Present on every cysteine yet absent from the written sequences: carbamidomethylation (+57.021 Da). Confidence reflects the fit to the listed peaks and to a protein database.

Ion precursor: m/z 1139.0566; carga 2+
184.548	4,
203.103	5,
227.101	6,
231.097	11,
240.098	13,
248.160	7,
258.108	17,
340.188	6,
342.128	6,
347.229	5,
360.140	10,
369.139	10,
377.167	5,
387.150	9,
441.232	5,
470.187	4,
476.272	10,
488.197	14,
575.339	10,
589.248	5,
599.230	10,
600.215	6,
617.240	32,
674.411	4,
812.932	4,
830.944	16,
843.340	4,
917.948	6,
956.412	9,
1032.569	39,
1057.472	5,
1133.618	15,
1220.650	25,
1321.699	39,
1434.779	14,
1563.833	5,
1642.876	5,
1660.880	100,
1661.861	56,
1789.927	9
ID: TEEQEPELTSTPNFVVEVTK (prob. 99%)
PTMs: none | Chemical formula: C99H157N23O38 | Bond coverage: 15 of 19 | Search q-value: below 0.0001 | Measured neutral mass: 2276.099 Da | Residues whose order the peaks leave open: T1-E2, P12-F14, T19-K20
Identified fragments: 248.160 = y2, 347.229 = y3, 476.272 = y4, 575.339 = y5, 674.411 = y6, 1032.569 = y9, 1133.618 = y10, 1220.650 = y11, 1321.699 = y12, 1434.779 = y13, 1563.833 = y14, 1660.880 = y15, 830.944 = y15²⁺, 1789.927 = y16, 231.097 = b2, 360.140 = b3, 488.197 = b4, 617.240 = b5, 843.340 = b7, 956.412 = b8, 1057.472 = b9, 1642.876 = y15-H2O, 342.128 = b3-H2O, 470.187 = b4-H2O, 599.230 = b5-H2O, 600.215 = b5-NH3, 203.103 = a2, 589.248 = a5, 227.101 = internal EP, 240.098 = internal EQ-H2O, 258.108 = internal EQ, 340.188 = internal PEL, 369.139 = internal EEQ-H2O, 387.150 = internal EEQ, 441.232 = internal PELT

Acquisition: This sample is of Cricetulus griseus origin. Sample details: strain: CHO-K1 (monoclonal antibody producing); material: cells; medium: SFM-II; treatment: 37 °C (no shift). Cleavage enzyme: trypsin. Precursors were fragmented using HCD; instrument: Orbitrap Eclipse.